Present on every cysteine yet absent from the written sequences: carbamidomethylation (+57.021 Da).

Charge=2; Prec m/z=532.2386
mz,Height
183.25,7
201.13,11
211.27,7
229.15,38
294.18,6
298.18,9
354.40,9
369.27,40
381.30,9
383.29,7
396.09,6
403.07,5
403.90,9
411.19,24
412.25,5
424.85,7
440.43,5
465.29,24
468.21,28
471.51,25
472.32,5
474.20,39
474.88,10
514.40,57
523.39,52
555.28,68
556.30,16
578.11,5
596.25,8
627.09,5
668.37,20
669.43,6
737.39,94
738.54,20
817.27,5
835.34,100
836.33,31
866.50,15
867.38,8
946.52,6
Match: VES(+79.97)LSSSFK
Probability: 0.99
Formula: C43H71N10O19P
Precursor mass error: -0.8 ppm
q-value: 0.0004
Order not fixed by the main ion series: V1-E2, F8-K9
Peak annotations: a2 = 201.13; b2 = 229.15; y2 = 294.18; b3-98 = 298.18; y7-98^2 = 369.27; y3 = 381.30; b3 = 396.09; b4-98 = 411.19; b4-98 M+1 = 412.25; y4 = 468.21; precursor-18^2 = 523.39; y5 = 555.28; y5 M+1 = 556.30; b5-18 = 578.11; b5 = 596.25; y6 = 668.37; y6 M+1 = 669.43; y7-98 = 737.39; y7-98 M+1 = 738.54; y7-18 = 817.27; y7 = 835.34; y7 M+1 = 836.33; y8-98 = 866.50; y8-98 M+1 = 867.38; y8-18 = 946.52

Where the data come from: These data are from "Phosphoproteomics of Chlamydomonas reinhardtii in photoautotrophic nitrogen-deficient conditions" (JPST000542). Conditions of this sample: organism: Chlamydomonas reinhardtii; material: cells; genotype: wild type; medium: photoautotrophic, nitrogen-deficient, air with 5% CO2. Enzyme: trypsin. MS/MS acquired on LTQ Orbitrap. Low-resolution MS/MS; allow 0.5 m/z on fragment masses.